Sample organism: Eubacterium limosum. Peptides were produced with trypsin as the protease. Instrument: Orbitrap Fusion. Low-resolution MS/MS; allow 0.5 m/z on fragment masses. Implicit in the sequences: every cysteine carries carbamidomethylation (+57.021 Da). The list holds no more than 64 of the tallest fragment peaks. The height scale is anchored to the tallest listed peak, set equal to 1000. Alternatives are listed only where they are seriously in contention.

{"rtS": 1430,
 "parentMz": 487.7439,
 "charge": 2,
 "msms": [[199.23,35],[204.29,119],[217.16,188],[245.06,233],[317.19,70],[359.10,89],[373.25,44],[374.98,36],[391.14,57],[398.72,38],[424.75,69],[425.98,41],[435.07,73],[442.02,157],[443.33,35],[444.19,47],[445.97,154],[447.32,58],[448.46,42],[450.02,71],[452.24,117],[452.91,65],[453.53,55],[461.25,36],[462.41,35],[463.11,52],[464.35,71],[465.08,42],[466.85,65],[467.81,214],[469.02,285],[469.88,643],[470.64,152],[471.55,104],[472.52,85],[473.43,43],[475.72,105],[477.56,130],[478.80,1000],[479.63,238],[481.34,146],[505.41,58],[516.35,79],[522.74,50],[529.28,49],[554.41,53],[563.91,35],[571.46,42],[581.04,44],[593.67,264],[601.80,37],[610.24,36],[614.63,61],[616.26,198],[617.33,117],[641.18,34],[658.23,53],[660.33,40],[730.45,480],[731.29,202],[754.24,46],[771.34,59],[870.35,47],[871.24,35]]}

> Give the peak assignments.
204.29 -> y2, 317.19 -> y3, 616.26 -> y6, 730.45 -> y7, 245.06 -> b2, 359.10 -> b3, 529.28 -> b5, 658.23 -> b6, 771.34 -> b7, 641.18 -> b6-NH3, 754.24 -> b7-NH3, 217.16 -> a2, 478.80 -> p-H2O 2+, 731.29 -> y7 M+1

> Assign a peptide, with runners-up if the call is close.
DENGLEIGK - firm

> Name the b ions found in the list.
b2, b3, b5, b6 and b7.

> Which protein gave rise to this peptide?
Stage 0 sporulation protein A homolog (B2M23_09620, A0AAC9QU50), residues 58 to 66.